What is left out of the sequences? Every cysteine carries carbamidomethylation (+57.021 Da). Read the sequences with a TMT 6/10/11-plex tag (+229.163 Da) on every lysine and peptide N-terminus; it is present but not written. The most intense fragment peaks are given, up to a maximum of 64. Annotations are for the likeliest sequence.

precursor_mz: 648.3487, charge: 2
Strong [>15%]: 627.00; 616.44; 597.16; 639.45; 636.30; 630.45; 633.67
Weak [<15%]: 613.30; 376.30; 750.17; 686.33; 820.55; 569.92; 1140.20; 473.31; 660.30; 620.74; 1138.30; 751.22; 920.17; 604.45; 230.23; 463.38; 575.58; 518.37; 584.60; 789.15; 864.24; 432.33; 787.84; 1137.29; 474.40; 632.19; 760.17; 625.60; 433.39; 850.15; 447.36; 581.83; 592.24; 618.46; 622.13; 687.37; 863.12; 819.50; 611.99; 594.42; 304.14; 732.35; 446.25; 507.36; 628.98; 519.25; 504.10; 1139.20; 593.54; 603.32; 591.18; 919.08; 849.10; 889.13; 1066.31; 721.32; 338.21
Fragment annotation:
y1 376.30
y2 507.36
y3 636.30
b2 446.25
b4 660.30
precursor-H2O++ 639.45
What it could be: {"SEVDEMK": "90%"}
Modified residues: only the fixed ones
Matched intensity: 12%
Bond coverage: 4 of 6
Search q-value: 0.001
Protein match: Intraflagellar transport protein 81 homolog (IFT81, Q8WYA0)

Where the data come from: The sample material stems from Homo sapiens. The peptides come from proteins digested with trypsin. These are CID spectra acquired on Orbitrap Fusion. Fragments were measured at unit resolution, so match them within 0.5 m/z.